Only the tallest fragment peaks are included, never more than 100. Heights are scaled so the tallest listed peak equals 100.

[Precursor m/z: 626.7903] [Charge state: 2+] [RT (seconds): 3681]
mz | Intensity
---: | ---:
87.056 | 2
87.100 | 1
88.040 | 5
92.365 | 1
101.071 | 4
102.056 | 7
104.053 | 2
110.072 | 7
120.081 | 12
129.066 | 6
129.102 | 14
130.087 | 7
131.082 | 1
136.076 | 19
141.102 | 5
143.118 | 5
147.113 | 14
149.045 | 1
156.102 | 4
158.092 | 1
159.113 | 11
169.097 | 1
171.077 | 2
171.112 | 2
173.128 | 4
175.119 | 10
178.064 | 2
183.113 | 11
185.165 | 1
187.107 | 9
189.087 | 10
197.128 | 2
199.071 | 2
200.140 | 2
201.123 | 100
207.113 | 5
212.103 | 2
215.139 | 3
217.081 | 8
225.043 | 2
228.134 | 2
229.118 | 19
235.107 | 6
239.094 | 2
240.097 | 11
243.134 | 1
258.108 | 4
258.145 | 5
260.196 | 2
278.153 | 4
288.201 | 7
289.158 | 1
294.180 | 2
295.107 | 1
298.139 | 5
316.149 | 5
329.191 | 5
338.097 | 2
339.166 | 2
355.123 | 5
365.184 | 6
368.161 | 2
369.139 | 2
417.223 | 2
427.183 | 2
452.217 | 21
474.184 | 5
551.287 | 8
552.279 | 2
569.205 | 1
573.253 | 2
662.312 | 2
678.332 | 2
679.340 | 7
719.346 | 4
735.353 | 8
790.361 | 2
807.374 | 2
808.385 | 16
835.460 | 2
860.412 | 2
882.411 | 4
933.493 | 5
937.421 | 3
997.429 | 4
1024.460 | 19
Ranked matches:
1. DLSEEQVSSMK	secure
Formula: C50H85N13O22S
Theoretical neutral mass: 1251.5653 Da
Explained intensity: 62%
Bond coverage: 9 of 10
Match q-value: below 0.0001
Interpreted peaks: 88.040 a1, 101.071 Q immonium, 102.056 E immonium, 104.053 M immonium, 129.102 y1-18, 130.087 y1-17, 147.113 y1, 159.113 int(VS-28), 169.097 int(VS-18), 187.107 int(VS), 189.087 int(SE-28), 199.071 int(SE-18), 200.140 int(QV-28), 201.123 a2, 217.081 int(SE), 228.134 int(QV), 229.118 b2, 240.097 int(EQ-18), 258.108 int(EQ), 278.153 y2, 298.139 b3-18, 316.149 b3, 365.184 y3, 427.183 b4-18, 452.217 y4, 474.184 int(SEEQ), 551.287 y5, 662.312 y6-17, 679.340 y6, 808.385 y7, 937.421 y8, 1024.460 y9

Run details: Taxonomy: Glycine max. The sample: material: leaf; setting: growth chamber, vermiculite; time: 28 days after planting. Digestion of the proteins employed trypsin. Spectra from Q Exactive HF.